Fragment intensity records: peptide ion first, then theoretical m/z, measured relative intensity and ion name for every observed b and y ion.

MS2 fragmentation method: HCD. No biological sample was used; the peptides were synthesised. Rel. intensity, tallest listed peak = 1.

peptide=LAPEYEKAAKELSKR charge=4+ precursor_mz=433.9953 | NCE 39
175.119,0.85 y1+
185.128,0.48 b2+
195.627,0.02 y3++
252.169,0.06 y4++
301.519,0.01 y8+++
303.214,0.15 y2+
316.690,0.03 y5++
344.217,0.02 y9+++
380.737,0.20 y6++
390.246,0.65 y3+
416.256,0.18 y7++
441.586,0.04 y11+++
451.775,0.20 y8++
484.600,0.01 y12+++
503.330,0.81 y4+
515.822,0.49 y9++
516.951,0.23 y13+++
580.343,0.18 y10++
632.373,1.00 y5+
661.875,0.39 y11++
726.396,0.31 y12++
760.468,0.42 y6+
774.923,0.02 y13++
831.505,0.55 y7+
902.542,0.61 y8+
1030.637,0.17 y9+
1159.679,0.07 y10+

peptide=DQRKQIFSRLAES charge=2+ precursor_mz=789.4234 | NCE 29
106.050,0.01 y1+
244.093,0.01 b2+
400.194,0.02 b3+
575.315,0.01 y5+
580.320,0.02 b9++
656.347,0.01 b5+
667.881,0.02 y11++
731.910,1.00 y12++
736.902,0.10 b12++
809.415,0.02 y7+
916.500,0.01 b7+
922.499,0.01 y8+
1050.558,0.02 y9+
1178.653,0.03 y10+

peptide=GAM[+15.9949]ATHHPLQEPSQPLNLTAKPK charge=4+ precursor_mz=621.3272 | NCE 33
129.066,0.08 b2+
147.113,0.09 y1+
244.166,0.51 y2+
276.101,0.05 b3+
329.218,0.03 y6++
347.138,0.02 b4+
354.171,0.03 b10+++
372.261,0.14 y3+
386.240,0.05 y7++
397.185,0.04 b11+++
410.182,0.02 b8++
429.536,0.03 b12+++
443.298,0.16 y4+
458.547,0.11 b13+++
466.724,0.08 b9++
491.308,0.40 y9++
501.233,0.02 b14+++
530.753,0.22 b10++
533.584,0.02 b15+++
544.345,0.49 y5+
585.245,0.03 b6+
595.275,1.00 b11++
609.293,0.02 b17+++
643.801,0.11 b12++
646.988,0.02 b18+++
647.380,0.02 y12++
657.429,0.29 y6+
687.317,0.38 b13++
722.304,0.16 b7+
751.346,0.77 b14++
771.472,0.77 y7+
856.415,0.03 b16++
880.999,0.02 y16++
884.556,0.12 y8+
932.441,0.06 b9+
981.609,0.30 y9+
1060.499,0.04 b10+
1189.542,0.12 b11+
1373.627,0.02 b13+

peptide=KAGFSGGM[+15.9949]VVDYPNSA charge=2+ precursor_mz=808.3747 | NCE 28
177.087,0.04 y2+
257.161,0.01 b3+
291.130,0.05 y3+
376.673,0.02 b8++
388.183,1.00 y4+
404.229,0.03 b4+
426.208,0.02 b9++
475.742,0.02 b10++
491.261,0.02 b5+
533.255,0.10 b11++
551.246,0.16 y5+
605.304,0.02 b7+
614.787,0.03 b12++
663.313,0.02 b13++
666.273,0.02 y6+
720.335,0.02 b14++
752.340,0.06 b8+
763.851,0.07 b15++
765.341,0.02 y7+
851.408,0.13 b9+
950.476,0.22 b10+
1065.503,0.26 b11+
1228.567,0.40 b12+